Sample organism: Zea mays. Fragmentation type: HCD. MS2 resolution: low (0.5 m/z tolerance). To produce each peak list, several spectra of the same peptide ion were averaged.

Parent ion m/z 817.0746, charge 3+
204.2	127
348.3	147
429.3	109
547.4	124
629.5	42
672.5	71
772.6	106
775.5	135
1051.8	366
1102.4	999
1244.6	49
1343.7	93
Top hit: VFTVTGNRPDEETIDDLIETGK
Probability: 60%
Ions assigned: y2 (204.2) | b3 (348.3) | b4-18 (429.3) | y5 (547.4) | y7 (775.5) | y19^2+ (1051.8) | y20^2+ (1102.4)